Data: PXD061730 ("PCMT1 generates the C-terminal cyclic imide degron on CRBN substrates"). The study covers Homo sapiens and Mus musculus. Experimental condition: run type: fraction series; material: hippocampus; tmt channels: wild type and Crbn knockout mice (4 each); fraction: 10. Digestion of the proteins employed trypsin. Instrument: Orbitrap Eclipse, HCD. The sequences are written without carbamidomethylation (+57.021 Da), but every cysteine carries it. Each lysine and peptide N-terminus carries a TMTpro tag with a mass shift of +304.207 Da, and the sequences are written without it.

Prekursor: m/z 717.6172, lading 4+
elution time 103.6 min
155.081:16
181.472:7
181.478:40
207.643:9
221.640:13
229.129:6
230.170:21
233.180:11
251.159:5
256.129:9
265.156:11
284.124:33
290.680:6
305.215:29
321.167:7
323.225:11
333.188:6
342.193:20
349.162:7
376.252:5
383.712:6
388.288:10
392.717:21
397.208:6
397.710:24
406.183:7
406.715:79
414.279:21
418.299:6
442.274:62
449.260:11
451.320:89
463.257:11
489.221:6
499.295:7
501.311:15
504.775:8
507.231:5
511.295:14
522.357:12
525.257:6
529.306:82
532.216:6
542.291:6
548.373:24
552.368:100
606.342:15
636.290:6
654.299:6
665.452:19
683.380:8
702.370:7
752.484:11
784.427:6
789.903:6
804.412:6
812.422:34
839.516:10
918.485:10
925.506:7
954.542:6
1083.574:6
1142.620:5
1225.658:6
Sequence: HSPGEITGPGGHFM(ox)TSDSSLTK, 99%
Theoretical neutral mass: 2866.4417 Da; Precursor mass error: -0.7 ppm; Intensity explained: 72%; Cleavages seen: 14 of 21; Source protein: Microtubule-associated protein 1A (Map1a, Q9QYR6); Position in protein: 1288-1309; Species: Mus musculus; Measured neutral mass: 2866.440 Da; Residues whose order the peaks leave open: P3-G4, T7-G8, P9-F13, T15-S16
Fragment ions: 552.368 is y(2), 451.320 is y(1), 529.306 is b(2), 406.715 is b(5)++, 442.274 is b(1), 812.422 is b(5), 284.124 is PGE internal, 305.215 is whole tag, 397.710 is b(5)-H2O++, 414.279 is a(1), 342.193 is b(4)++, 665.452 is y(3), 155.081 is PG internal, 501.311 is a(2), 511.295 is b(2)-H2O, 221.640 is b(1)++, 752.484 is y(4), 463.257 is b(6)++, 265.156 is b(2)++, 839.516 is y(5), 256.129 is TGP internal, 504.775 is b(7)-H2O++, 683.380 is b(4), 349.162 is PGGH internal, 925.506 is b(6), 333.188 is b(4)-H2O++, 789.903 is b(13)++, 1225.658 is y(9)-CH4SO, 954.542 is y(6), 542.291 is b(8)++, 784.427 is a(5), 1083.574 is b(8), 397.208 is PGEI internal, 1142.620 is y(8)